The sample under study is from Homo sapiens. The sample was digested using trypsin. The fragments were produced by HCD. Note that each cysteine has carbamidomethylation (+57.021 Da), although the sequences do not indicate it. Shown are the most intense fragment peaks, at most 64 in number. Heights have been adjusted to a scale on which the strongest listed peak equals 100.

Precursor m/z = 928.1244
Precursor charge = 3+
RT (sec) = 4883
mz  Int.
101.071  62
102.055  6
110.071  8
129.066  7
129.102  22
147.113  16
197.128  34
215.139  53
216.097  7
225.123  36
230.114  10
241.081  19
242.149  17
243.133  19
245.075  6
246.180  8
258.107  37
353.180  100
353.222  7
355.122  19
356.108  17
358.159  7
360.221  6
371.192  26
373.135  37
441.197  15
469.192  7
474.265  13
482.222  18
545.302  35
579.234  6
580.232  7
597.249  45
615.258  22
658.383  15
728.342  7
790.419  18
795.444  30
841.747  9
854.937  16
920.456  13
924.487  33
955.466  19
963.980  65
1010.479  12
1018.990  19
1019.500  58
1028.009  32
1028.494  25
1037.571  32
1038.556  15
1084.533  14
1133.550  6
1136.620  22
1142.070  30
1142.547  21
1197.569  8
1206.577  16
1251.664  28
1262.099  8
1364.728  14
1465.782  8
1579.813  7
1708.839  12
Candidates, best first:
#1 ELQEDIQSMENTLDVIEHLANNVK, probability 99%
Formula: C117H192N32O44S; Precursor mass error: +0.8 ppm; Intensity explained: 84%; Bonds covered: 22 of 23; Source protein: Coiled-coil domain-containing protein 39 (CCDC39, Q9UFE4); Taxon: Homo sapiens
Fragment annotation:
353.180: b3-H2O
963.980: y17 2+
101.071: Imm-Q
1019.500: y18-NH3 2+
215.139: a2
597.249: b5-H2O
373.135: internal QED
258.107: internal QE
225.123: b2-H2O
545.302: y5
924.487: y8
1028.009: y18 2+
1037.571: y9
1142.070: y20 2+
795.444: y7
1251.664: y11
371.192: b3
129.102: y1-H2O
615.258: b5
1136.620: y10
1018.990: y18-H2O 2+
955.466: y17-NH3 2+
243.133: b2
355.122: internal QED-H2O
790.419: y14 2+
482.222: b4-H2O
242.149: internal LQ
854.937: y15 2+
147.113: y1
1206.577: y21 2+
658.383: y6
1364.728: y12
1084.533: y19 2+
474.265: y4
920.456: y16 2+
230.114: internal QE-CO
246.180: y2
1262.099: y22-NH3 2+
1197.569: y21-H2O 2+
1465.782: y13
110.071: Imm-H
728.342: b6
1579.813: y14
358.159: internal EDI
216.097: internal QS
245.075: internal ED
1133.550: y20-NH3 2+
360.221: y3
102.055: a1